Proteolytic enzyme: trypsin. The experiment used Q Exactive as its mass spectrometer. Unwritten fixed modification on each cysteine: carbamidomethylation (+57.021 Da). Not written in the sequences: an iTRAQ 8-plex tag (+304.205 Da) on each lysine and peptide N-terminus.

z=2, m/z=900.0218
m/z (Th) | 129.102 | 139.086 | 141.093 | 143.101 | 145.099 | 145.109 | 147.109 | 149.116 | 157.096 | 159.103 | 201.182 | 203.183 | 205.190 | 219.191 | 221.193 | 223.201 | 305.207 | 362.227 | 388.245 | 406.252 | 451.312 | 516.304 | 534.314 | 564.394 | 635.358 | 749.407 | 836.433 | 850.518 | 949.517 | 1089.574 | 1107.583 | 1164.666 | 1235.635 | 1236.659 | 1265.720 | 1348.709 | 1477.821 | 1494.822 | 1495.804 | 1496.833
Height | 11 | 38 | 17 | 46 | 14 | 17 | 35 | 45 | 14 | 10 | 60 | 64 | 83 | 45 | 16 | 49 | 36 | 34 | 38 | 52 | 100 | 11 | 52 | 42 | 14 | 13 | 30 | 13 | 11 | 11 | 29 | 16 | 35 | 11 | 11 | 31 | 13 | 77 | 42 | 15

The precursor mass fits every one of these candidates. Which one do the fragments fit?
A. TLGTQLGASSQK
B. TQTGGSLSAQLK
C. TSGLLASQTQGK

B

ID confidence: very high
Assignments: 451.312 -> y1, 564.394 -> y2, 850.518 -> y5, 1164.666 -> y9, 1265.720 -> y10, 406.252 -> b1, 534.314 -> b2, 635.358 -> b3, 749.407 -> b5, 836.433 -> b6, 949.517 -> b7, 1107.583 -> b9, 1235.635 -> b10, 1348.709 -> b11, 516.304 -> b2-H2O, 1089.574 -> b9-H2O, 305.207 -> whole tag